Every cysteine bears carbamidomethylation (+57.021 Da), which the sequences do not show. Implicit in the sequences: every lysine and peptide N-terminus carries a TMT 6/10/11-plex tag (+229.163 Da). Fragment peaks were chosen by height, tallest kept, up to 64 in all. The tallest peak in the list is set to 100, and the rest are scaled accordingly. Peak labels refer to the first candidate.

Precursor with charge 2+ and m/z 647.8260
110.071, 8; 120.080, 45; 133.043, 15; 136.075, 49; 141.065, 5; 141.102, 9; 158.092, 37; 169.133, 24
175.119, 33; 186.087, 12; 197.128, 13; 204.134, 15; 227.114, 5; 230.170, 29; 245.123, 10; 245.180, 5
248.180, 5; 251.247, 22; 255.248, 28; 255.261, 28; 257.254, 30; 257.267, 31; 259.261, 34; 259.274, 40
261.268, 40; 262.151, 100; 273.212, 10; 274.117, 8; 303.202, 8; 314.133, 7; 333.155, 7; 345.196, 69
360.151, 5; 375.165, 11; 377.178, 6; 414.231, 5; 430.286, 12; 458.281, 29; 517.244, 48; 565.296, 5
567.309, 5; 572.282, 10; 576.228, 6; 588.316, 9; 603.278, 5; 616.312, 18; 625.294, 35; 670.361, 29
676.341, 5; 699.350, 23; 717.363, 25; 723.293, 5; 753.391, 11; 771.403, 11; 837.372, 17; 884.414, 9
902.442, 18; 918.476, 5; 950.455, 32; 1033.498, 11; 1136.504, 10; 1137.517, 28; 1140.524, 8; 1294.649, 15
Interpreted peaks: {"175.119": "y1 +R", "262.151": "y2 +S", "377.178": "y3 +D", "625.294": "y5 +TF", "837.372": "y7 +PD", "950.455": "y8 +L", "345.196": "b1 +D", "458.281": "b2 +L", "670.361": "b4 +PD", "771.403": "b5 +T", "918.476": "b6 +F", "1033.498": "b7 +D", "158.092": "y1-17", "245.123": "y2-17", "360.151": "y3-17", "723.293": "y6-17", "753.391": "b5-18", "430.286": "a2", "1294.649": "precursor", "314.133": "internal PDT", "576.228": "internal PDTFD", "120.080": "imm F", "230.170": "tag ion"}
First choice: DLPDTFDSR
Estimated confidence: very strong, 99%
Chemical formula: C53[13C]4H88N13[15N]O20 | Bond coverage: 7 of 8 | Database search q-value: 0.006 | Precursor neutral mass: 1293.637 Da | Termini: one end was not made by the enzyme

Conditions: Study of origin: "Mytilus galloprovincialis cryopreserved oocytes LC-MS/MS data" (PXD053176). The sample is from Mytilus galloprovincialis. Sample conditions: material: oocytes; multiplexed conditions: seawater control, DMSO 1.5 M, ethylene glycol 1.5 M, each cryoprotectant with flash freezing or monitored slow freezing; fraction: 1. Enzymatic digestion was performed using trypsin. Instrument | LTQ Orbitrap Elite.